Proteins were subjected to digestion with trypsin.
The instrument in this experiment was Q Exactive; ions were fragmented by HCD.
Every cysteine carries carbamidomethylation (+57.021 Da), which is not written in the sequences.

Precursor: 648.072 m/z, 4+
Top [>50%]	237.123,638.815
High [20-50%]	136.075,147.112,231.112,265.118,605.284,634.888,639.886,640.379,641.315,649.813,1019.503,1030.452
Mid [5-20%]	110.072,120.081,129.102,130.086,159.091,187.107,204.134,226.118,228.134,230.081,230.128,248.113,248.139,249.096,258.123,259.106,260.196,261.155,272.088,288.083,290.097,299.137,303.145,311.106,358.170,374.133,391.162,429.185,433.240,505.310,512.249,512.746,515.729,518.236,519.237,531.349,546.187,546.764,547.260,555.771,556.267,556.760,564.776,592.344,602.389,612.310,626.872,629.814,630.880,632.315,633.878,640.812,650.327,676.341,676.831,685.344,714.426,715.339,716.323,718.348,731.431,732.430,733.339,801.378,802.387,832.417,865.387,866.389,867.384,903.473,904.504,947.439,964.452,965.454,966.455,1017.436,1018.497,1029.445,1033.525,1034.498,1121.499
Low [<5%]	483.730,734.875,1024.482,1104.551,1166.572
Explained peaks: 147.112 -> y_1 +K, 261.155 -> y_2 +N, 433.240 -> y_4 +TA, 605.284 -> y_6 +GD, 303.145 -> y_6²⁺, 733.339 -> y_7 +Q, 832.417 -> y_8 +V, 947.439 -> y_9 +D, 1121.499 -> y_11 +SS, 564.776 -> b_10²⁺, 685.344 -> b_13²⁺ +IGA, 734.875 -> b_14²⁺ +V, 129.102 -> y_1-H2O, 130.086 -> y_1-NH3, 715.339 -> y_7-H2O, 716.323 -> y_7-NH3, 358.170 -> y_7-H2O²⁺, 1017.436 -> y_10-NH3, 248.113 -> b_2-H2O, 249.096 -> b_2-NH3, 1024.482 -> b_9-NH3, 512.249 -> b_9-H2O²⁺, 512.746 -> b_9-NH3²⁺, 555.771 -> b_10-H2O²⁺, 556.267 -> b_10-NH3²⁺, 612.310 -> b_11-H2O²⁺, 640.812 -> b_12-H2O²⁺, 641.315 -> b_12-NH3²⁺, 676.341 -> b_13-H2O²⁺, 676.831 -> b_13-NH3²⁺, 228.134 -> int. GAV, 272.088 -> int. SSD-H2O, 290.097 -> int. SSD, 110.072 -> imm(H)
Hits:
- QHPGIHELESIGAVSSDVQGDTANK (strong)
Mods: none | Calculated mass: 2588.2467 Da | Share of listed intensity explained: 32% | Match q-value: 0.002 | Order not shown by the fragments: Q1-S10, I11-A13, G20-D21, T22-A23